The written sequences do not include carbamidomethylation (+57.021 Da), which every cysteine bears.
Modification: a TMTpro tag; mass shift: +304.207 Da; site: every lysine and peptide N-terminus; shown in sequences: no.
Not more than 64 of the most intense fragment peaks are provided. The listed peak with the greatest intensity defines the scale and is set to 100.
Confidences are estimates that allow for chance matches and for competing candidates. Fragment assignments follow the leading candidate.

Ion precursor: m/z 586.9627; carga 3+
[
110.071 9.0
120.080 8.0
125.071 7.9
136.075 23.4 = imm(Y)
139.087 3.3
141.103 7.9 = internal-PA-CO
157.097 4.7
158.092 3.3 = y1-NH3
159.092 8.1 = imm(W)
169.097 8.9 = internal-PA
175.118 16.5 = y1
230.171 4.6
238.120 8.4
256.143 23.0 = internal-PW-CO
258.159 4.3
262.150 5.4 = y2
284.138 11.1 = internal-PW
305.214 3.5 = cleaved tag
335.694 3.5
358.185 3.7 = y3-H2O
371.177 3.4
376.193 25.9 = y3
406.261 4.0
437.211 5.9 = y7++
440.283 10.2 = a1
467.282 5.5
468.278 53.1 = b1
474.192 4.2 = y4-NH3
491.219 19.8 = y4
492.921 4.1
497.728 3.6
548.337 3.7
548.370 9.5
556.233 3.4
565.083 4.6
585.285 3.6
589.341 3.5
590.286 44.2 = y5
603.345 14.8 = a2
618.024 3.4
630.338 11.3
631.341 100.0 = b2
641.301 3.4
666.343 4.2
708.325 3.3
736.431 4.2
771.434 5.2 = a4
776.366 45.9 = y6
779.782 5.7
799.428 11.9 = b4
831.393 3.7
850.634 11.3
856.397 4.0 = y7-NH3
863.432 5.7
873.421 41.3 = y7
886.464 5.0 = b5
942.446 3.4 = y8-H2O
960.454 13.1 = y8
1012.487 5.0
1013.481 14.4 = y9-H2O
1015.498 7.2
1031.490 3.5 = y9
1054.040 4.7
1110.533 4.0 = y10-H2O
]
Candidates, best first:
#1 YYPASPWVDNSR (confidence 0.99)
PTMs: only the fixed ones
Formula: C75[13C]7H116N18[15N]2O23
Theoretical neutral mass: 1757.8698 Da
Matched intensity: 76%
Backbone bonds with an ion: 11 of 11
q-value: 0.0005
Source protein: Voltage-dependent calcium channel subunit alpha-2/delta-1 (CACNA2D1, P54289)
Location: 217-228
Species: Homo sapiens
Order not fixed by the main ion series: none

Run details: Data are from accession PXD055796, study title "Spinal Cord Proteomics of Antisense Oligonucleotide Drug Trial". organism=Homo sapiens. Experimental condition: run type: fraction series; material: spinal cord tissue; extract: high-pH reversed-phase peptide fraction; fraction: 87. Proteins were subjected to digestion with trypsin. Mass spectrometer: Orbitrap Astral. Fragmentation method: HCD.